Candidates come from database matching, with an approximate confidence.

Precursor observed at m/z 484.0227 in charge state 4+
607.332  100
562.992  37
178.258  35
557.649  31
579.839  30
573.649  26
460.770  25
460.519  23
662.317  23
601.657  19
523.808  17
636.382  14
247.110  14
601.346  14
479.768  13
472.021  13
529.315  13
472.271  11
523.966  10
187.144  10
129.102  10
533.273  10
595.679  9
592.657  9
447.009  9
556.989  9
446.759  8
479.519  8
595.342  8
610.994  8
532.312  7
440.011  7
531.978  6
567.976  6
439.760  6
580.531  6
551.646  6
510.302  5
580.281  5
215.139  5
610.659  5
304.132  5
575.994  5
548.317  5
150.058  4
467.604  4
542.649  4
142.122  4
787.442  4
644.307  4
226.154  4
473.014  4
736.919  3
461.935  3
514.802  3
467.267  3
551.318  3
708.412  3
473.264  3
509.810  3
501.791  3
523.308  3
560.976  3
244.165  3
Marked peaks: 150.058 y1 +M | 247.110 y2 +P | 304.132 y3 +G | 533.273 y5 +KT | 662.317 y6 +E | 573.649 y15+++ | 607.332 y16+++ +T | 215.139 b2 +LT | 523.808 b9++ | 636.382 b11++ +PK | 467.604 b12+++ +E | 510.302 b13+++ +K | 562.992 b15+++ +TG | 595.342 b16+++ +P | 644.307 y6-H2O | 514.802 b9-H2O++ | 187.144 a2 | 244.165 a3 | 479.519 precursor-H2O++++ | 479.768 precursor-NH3++++ | 226.154 int PK | 595.679 b16+++ isotope
Sequence: LTGYRVRVTPKEKTGPM (prob. 0.99)
Formula: C85H145N25O24S | Theoretical neutral mass: 1932.0615 Da | Precursor error: +0.1 ppm | Explained intensity: 46% | Bonds covered: 9 of 16 | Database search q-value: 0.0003 | Protein: Fibronectin (FN1, P02751) | Residues: 1840-1856 | Organism: Homo sapiens | Order not shown by the fragments: G3-T9, P10-K11

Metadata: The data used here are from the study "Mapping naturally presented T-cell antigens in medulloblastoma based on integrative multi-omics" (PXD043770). The sample material stems from Homo sapiens. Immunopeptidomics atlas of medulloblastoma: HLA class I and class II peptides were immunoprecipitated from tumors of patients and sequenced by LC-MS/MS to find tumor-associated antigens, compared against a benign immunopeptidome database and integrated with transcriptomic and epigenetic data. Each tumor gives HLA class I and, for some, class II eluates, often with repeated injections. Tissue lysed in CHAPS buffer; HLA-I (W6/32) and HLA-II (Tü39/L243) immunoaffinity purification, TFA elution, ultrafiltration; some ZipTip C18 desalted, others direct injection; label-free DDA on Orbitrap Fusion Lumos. Peptides analyzed as is, no protease digest. MS instrument: Orbitrap Fusion Lumos | fragmentation: HCD.